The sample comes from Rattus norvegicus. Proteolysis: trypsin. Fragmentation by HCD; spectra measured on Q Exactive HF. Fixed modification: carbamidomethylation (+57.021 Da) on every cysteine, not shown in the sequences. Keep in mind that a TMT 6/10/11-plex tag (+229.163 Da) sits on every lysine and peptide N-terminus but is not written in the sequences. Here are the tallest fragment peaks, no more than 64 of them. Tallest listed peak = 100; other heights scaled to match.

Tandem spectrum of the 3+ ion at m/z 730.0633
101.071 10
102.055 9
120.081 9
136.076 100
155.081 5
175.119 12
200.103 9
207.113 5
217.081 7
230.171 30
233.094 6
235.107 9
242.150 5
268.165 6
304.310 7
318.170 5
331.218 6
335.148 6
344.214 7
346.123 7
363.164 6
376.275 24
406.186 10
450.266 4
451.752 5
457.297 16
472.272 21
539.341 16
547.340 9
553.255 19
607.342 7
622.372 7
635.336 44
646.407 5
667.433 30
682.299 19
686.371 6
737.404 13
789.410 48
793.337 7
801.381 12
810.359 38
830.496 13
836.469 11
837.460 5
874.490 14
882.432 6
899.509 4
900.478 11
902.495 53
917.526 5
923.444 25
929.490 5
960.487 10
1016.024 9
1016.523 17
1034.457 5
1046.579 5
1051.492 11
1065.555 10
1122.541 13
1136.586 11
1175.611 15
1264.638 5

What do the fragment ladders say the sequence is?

The precursor at m/z 730.0633 with charge 3+ has a neutral mass of 2187.168 Da.

y ions read from the C-terminal end; the starting point is water plus a proton (19.018):
y1 376.275: +357.257 = K(+229.16)
y2 539.341: +163.066 = Y
y3 686.371: +147.030 = M(+15.99)
y5 900.478: +214.107 = perhaps D + V (order unknown)
End of the y ladder to MH+: 1287.70 = a stretch that the mass alone does not identify

b ladder as read from the N-terminus, with a proton (1.007) as the base:
b1 344.214: +343.207 = N with the terminal +229.16
b2 457.297: +113.083 = L/I
b4 667.433: +210.136 = perhaps L/I + P (order unknown)
b5 830.496: +163.063 = Y
b6 917.526: +87.030 = S
b7 1046.579: +129.053 = E
b8 1175.611: +129.032 = E

Given the precursor mass, the b ion at 1175.611 and the y ion at 900.478 break bonds that are 113.09 apart: L/I

Putting the steps together: NL(210.136 Da)YSEEL(214.107 Da)M(+15.99)YK. This is not a full sequence. Read L as L or I.

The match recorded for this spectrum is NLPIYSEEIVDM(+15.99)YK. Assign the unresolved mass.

- PI: calculated 210.137, observed 210.136
- VD: calculated 214.095, observed 214.107
Whole peptide: calculated 2187.154 Da, measured 2187.168.

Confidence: confident
Assigned peaks:
102.055: immonium E
136.076: immonium Y
230.171: intact tag
344.214: b1
346.123: internal SEE
376.275: y1
457.297: b2
539.341: y2
622.372: y3-CH4SO
667.433: b4
686.371: y3
737.404: y4-CH4SO
830.496: b5
836.469: y5-CH4SO
899.509: b6-H2O
900.478: y5
917.526: b6
1046.579: b7
1175.611: b8
Likely interfering peptide: NQYPGLYAQLQEFACR (3+), giving y1 175.119, y2 335.148, y3 406.186, b2 472.272, y4 553.255, b3 635.336, y5 682.299, b5 789.410, y6 810.359, b6 902.495, y7 923.444, y8 1051.492, b7 1065.555, y9 1122.541, b8 1136.586